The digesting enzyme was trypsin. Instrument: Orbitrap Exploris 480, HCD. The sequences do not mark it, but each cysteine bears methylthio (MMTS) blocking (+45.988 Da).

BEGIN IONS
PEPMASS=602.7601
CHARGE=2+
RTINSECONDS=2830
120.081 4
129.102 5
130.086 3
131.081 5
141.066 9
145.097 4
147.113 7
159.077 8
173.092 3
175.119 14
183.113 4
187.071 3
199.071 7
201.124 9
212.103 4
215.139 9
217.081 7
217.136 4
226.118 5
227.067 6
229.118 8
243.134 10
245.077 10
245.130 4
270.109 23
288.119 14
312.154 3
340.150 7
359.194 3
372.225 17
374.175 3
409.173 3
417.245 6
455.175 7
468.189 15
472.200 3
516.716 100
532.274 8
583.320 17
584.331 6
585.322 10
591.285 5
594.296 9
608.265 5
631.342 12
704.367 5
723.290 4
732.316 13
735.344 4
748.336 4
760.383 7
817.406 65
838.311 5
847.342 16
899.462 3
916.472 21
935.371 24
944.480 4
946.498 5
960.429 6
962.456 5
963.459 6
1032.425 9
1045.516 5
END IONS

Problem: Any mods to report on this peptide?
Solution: No, none to report.

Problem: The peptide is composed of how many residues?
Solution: 10 residues.

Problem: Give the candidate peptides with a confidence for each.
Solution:
- EDLDCPNPQK (fairly confident)

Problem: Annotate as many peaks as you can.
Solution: y1 147.113 | y3 372.225 | y5 583.320 | y6 732.316 | y7 847.342 | y8 960.429 | b2 245.077 | y1-18 129.102 | y1-17 130.086 | y8-17^2 472.200 | b2-18 227.067 | b3-18 340.150 | b4-18 455.175 | a2 217.081
Probable second peptide in the scan: ASEVGEVDLER (2+, m/z 602.30): b2 159.077 | y1 175.119 | b3 288.119 | y3 417.245 | y4 532.274 | y5 631.342 | y6 760.383 | y7 817.406 | y8 916.472 | y9 1045.516